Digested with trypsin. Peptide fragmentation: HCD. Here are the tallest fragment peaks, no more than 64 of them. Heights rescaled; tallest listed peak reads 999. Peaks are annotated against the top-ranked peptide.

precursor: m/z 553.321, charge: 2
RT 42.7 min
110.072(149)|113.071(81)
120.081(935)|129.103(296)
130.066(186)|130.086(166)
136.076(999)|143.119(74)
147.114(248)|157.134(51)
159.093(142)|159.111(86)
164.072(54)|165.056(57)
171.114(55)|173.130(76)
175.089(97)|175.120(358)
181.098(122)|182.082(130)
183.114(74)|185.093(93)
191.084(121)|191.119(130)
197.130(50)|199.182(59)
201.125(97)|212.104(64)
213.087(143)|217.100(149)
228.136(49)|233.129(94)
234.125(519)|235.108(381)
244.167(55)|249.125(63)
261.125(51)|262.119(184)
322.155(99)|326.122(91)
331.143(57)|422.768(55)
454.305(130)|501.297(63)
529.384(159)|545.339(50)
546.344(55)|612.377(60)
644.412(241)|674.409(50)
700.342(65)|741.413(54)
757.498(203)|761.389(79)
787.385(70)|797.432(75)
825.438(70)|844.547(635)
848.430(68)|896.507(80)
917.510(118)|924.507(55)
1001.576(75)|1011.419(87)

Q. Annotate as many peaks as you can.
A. 120.08 imm(F), 175.12 y1, 234.13 a2, 262.12 b2, 331.14 b3-H2O, 422.77 y7 2+, 529.38 y4, 644.41 y5, 757.50 y6

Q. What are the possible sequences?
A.
1. NFSLDILKR (99%)

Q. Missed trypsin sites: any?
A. The count is 1, after K8.

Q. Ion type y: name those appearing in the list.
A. y1, y4, y5, y6 and y7.

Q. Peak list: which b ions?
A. b2.